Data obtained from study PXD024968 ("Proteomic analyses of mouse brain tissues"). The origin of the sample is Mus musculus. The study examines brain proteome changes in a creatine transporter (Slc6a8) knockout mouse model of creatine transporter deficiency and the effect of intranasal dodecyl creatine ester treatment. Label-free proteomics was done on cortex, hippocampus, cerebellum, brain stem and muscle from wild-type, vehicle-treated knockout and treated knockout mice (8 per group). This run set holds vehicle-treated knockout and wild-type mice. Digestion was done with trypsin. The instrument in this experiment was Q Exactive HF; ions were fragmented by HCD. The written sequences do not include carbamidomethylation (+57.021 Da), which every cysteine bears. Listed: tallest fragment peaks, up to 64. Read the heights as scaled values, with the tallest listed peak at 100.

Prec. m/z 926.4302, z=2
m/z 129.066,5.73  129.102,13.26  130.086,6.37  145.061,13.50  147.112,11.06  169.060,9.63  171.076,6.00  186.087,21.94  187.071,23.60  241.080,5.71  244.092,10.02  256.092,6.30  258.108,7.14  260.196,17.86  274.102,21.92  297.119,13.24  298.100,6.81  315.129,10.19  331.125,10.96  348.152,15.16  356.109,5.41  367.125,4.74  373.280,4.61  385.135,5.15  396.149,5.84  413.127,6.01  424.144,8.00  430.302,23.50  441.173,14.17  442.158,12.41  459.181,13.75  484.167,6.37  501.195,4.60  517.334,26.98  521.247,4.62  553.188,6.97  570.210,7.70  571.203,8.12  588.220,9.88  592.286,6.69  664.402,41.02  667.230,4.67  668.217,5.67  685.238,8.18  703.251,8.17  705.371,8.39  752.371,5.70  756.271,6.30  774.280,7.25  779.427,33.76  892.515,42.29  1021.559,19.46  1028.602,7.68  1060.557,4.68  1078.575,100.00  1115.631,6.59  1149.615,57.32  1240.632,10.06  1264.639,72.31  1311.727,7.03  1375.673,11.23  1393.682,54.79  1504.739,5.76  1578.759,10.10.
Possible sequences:
1. SGEGQEDAGELDFSGLLK | confident, 99%
Modifications: none; Chemical formula: C78H122N20O32; Theoretical neutral mass: 1850.8534 Da; Error: -4.1 ppm; Matched intensity: 83%; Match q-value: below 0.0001; Observed mass: 1850.846 Da; Order not shown by the fragments: S1-G2
Peak assignments:
147.112 y1 +K
260.196 y2 +L
373.280 y3 +L
430.302 y4 +G
517.334 y5 +S
664.402 y6 +F
779.427 y7 +D
892.515 y8 +L
1021.559 y9 +E
1078.575 y10 +G
1149.615 y11 +A
1264.639 y12 +D
1393.682 y13 +E
1578.759 y15 +GQ
145.061 b2 +SG
274.102 b3 +E
331.125 b4 +G
459.181 b5 +Q
588.220 b6 +E
703.251 b7 +D
129.102 y1-H2O
130.086 y1-NH3
1060.557 y10-H2O
1375.673 y13-H2O
752.371 y14-H2O^2+
256.092 b3-H2O
441.173 b5-H2O
442.158 b5-NH3
570.210 b6-H2O
571.203 b6-NH3
685.238 b7-H2O
756.271 b8-H2O
129.066 int(AG)
169.060 int(GE-H2O)
186.087 int(GQ)
187.071 int(GE)
244.092 int(GEG)
258.108 int(QE)
297.119 int(EGQ-H2O)
315.129 int(EGQ)